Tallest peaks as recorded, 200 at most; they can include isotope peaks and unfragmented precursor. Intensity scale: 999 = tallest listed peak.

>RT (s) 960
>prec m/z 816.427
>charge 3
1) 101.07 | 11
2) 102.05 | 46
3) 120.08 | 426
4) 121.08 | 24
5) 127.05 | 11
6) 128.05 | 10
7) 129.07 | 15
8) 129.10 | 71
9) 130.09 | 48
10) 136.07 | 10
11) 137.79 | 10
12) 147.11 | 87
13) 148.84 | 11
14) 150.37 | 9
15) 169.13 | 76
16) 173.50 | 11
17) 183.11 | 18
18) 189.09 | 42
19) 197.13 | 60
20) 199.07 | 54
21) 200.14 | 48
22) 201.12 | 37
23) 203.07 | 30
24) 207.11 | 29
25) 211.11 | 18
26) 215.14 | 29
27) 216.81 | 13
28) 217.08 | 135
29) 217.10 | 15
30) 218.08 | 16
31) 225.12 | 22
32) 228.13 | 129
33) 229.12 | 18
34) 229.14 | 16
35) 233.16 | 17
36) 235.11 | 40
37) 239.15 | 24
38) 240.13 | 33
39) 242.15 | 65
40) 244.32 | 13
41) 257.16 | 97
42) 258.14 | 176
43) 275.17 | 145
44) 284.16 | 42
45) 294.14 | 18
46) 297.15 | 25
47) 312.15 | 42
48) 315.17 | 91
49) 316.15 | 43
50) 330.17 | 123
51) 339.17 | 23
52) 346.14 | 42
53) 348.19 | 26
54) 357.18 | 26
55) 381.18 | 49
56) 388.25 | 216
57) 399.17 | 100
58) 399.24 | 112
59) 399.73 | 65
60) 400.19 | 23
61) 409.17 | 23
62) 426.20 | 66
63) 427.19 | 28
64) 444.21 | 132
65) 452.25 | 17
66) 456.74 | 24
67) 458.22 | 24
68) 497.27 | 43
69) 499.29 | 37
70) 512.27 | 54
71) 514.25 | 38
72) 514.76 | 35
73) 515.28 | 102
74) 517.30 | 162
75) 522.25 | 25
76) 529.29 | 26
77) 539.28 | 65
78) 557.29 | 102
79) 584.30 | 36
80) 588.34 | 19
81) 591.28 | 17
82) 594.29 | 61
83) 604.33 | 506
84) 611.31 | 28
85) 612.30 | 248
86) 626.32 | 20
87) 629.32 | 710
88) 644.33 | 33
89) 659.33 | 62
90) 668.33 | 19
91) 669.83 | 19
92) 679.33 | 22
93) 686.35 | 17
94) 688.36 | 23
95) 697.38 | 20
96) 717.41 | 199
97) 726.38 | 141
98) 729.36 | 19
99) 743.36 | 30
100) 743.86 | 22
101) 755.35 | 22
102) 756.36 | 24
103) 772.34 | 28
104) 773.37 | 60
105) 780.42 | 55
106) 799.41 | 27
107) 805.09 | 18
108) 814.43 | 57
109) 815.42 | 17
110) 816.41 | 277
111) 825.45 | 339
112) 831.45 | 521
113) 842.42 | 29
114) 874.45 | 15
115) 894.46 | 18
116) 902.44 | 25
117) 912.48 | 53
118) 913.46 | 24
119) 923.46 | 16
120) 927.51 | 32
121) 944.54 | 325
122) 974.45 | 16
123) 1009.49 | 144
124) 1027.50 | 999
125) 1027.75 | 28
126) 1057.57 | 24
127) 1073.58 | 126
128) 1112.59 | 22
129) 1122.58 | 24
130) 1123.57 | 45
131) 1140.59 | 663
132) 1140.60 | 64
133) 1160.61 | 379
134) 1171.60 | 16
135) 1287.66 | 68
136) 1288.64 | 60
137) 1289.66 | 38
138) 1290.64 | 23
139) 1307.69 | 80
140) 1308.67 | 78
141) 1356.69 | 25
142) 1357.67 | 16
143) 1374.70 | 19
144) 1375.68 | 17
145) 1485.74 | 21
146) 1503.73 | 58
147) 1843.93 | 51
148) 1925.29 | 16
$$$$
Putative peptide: KGESLNPVSDLFSELNISEIQK 99%
PTMs: none | Molecular formula: C107H175N27O38 | Calculated monoisotopic mass: 2446.2591 Da | Matched intensity: 79% | Cleavages seen: 18 of 21 | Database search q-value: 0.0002 | Observed mass: 2446.259 Da | Order taken from the database: K1-E3, S4-L5
Assigned peaks: 101.07 immonium Q, 102.05 immonium E, 120.08 immonium F, 121.08 immonium F 13C, 129.10 y1-H2O, 130.09 y1-NH3, 147.11 y1, 169.13 int(PV-CO), 183.11 int(SL-H2O), 189.09 int(ES-CO), 197.13 int(PV), 199.07 int(ES-H2O), 200.14 int(LN-CO), 201.12 int(SL), 203.07 int(SD), 207.11 int(FS-CO), 217.08 int(ES), 218.08 int(ES) 13C, 228.13 int(LN), 229.12 int(DL), 229.14 int(LN) 13C, 235.11 int(FS), 242.15 int(IQ), 257.16 y2-H2O, 258.14 b5^2+, 275.17 y2, 284.16 int(PVS), 297.15 b3-H2O, 312.15 int(ESL-H2O), 315.17 b3, 316.15 int(SDL), 330.17 int(ESL), 339.17 int(ELN-H2O), 348.19 int(LFS), 357.18 int(ELN), 388.25 y3, 444.21 int(ESLN), 456.74 b9^2+, 458.22 int(SEIQ), 497.27 b5-H2O, 499.29 y4-H2O, 512.27 int(PVSDL), 515.28 b5, 517.30 y4, 604.33 y5, 611.31 b6-H2O, 612.30 b6-NH3, 629.32 b6, 644.33 b12^2+, 659.33 int(PVSDLF), 679.33 b13-NH3^2+, 717.41 y6, 726.38 b7, 743.36 b14-H2O^2+, 743.86 b14-H2O^2+ 13C, 814.43 y7-NH3, 825.45 b8, 831.45 y7, 912.48 b9, 913.46 b17-H2O^2+, 927.51 y8-NH3, 944.54 y8, 1009.49 b10-H2O, 1027.50 b10, 1073.58 y9, 1112.59 a11, 1122.58 b11-H2O, 1123.57 b11-NH3, 1140.59 b11, 1160.61 y10, 1287.66 b12, 1307.69 y11, 1356.69 b13-H2O, 1357.67 b13-NH3, 1503.73 b14, 1843.93 b17

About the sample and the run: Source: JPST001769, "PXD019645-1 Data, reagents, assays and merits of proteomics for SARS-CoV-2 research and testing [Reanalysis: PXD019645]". The peptides result from digestion with trypsin. Data were collected on Orbitrap Fusion Lumos.